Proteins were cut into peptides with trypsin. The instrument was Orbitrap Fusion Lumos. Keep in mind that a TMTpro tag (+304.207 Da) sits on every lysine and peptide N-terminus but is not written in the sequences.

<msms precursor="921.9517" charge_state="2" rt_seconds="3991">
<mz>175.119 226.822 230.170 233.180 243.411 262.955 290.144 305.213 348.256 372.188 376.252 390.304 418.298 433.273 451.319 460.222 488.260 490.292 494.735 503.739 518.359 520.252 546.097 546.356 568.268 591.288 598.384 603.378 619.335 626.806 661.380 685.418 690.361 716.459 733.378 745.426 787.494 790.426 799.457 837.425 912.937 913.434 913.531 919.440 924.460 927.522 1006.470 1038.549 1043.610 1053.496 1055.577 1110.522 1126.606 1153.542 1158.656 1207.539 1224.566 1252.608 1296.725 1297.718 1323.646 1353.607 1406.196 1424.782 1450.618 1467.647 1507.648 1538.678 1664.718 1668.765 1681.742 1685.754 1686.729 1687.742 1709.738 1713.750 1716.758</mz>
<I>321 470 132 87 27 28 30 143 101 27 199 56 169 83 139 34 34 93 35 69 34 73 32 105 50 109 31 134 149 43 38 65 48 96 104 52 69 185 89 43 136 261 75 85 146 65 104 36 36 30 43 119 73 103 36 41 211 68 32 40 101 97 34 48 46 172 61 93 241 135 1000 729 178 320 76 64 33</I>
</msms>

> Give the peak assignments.
175.12 [y1 +R]; 290.14 [y2 +D]; 520.25 [y4 +MV]; 591.29 [y5 +A]; 690.36 [y6 +V]; 837.43 [y7 +F]; 924.46 [y8 +S]; 1053.50 [y9 +E]; 1110.52 [y10 +G]; 1224.57 [y11 +N]; 1353.61 [y12 +E]; 1467.65 [y13 +N]; 376.25 [b1 +A]; 490.29 [b2 +N]; 619.34 [b3 +E]; 733.38 [b4 +N]; 919.44 [b6 +GE]; 1006.47 [b7 +S]; 1153.54 [b8 +F]; 1252.61 [b9 +V]; 1323.65 [b10 +A]; 372.19 [y3-NH3]; 1207.54 [y11-NH3]; 1450.62 [y13-NH3]; 348.26 [a1]; 912.94 [prec-H2O^2+]; 913.43 [prec-NH3^2+]; 305.21 [whole tag]

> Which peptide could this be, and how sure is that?
1. ANENGESFVAMVDR (prob. 0.99)
Apparently also in the isolation window: LQGIAQQNSFK (2+), giving 451.32 [y1]; 546.36 [b2]; 598.38 [y2]; 603.38 [b3]; 685.42 [y3]; 716.46 [b4]; 787.49 [b5]; 799.46 [y4]; 927.52 [y5]; 1043.61 [b7]; 1055.58 [y6]; 1126.61 [y7]; 1296.73 [y9]; 1424.78 [y10]